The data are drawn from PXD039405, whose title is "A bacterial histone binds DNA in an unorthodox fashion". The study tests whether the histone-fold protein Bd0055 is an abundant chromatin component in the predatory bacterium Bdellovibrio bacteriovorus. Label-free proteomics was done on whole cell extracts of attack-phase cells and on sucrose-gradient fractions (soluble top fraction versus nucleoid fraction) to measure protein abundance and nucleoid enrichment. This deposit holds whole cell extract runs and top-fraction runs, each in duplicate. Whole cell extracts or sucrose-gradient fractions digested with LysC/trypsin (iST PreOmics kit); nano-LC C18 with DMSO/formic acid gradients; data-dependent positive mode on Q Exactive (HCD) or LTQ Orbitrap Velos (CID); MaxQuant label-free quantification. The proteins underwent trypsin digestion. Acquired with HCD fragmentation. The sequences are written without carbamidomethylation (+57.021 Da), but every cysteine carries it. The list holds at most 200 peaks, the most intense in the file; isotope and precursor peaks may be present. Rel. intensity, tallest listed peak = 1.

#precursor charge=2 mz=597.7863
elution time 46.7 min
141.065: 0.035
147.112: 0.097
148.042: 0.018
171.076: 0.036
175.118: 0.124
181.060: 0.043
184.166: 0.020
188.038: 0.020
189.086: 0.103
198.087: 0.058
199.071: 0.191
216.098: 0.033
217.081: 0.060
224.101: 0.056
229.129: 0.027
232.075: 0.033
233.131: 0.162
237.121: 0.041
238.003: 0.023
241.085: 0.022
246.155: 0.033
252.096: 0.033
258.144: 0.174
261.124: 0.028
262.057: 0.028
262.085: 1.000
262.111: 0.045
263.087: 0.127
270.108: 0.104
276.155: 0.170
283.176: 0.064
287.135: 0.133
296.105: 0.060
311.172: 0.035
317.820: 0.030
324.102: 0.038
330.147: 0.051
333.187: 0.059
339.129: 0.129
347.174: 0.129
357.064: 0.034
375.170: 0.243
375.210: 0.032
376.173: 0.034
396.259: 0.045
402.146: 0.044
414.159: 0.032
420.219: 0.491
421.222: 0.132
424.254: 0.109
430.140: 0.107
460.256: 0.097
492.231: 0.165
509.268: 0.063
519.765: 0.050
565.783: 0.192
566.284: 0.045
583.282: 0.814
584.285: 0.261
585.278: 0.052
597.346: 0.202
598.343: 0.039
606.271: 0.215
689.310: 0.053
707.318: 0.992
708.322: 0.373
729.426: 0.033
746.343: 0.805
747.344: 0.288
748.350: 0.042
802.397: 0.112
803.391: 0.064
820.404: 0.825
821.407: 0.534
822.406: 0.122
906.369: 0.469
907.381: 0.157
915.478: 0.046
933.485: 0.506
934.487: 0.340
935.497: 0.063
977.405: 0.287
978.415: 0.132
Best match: GGM(ox)ILTNSEEK
Certainty: confident
Modifications: oxidation on M3
Calculated monoisotopic mass: 1193.5598 Da
Bonds covered: 7 of 10
Source protein: Serine hydroxymethyltransferase (glyA, Q6MLK1)
Species: Bdellovibrio bacteriovorus
Order not shown by the fragments: G1-M3, S8-E9
Explained peaks: 147.112 y1 | 198.087 b3-CH4SO | 216.098 internal-TN | 233.131 internal-M(ox)I-CO | 258.144 y2-H2O | 261.124 internal-M(ox)I | 262.085 b3 | 263.087 b3 M+1 | 276.155 y2 | 311.172 b4-CH4SO | 347.174 a4 | 375.170 b4 | 376.173 b4 M+1 | 424.254 b5-CH4SO | 492.231 y4 | 565.783 precursor-CH4SO++ | 566.284 precursor-CH4SO++ M+1 | 606.271 y5 | 689.310 y6-H2O | 707.318 y6 | 708.322 y6 M+1 | 802.397 y7-H2O | 820.404 y7 | 821.407 y7 M+1 | 822.406 y7 M+2 | 915.478 y8-H2O | 933.485 y8 | 934.487 y8 M+1 | 935.497 y8 M+2
Apparently also in the isolation window: ESACYYSSAR (2+, m/z 597.25): 175.118 y1 | 217.081 b2 | 246.155 y2 | 333.187 y3 | 420.219 y4 | 583.282 y5 | 746.343 y6 | 906.369 y7 | 977.405 y8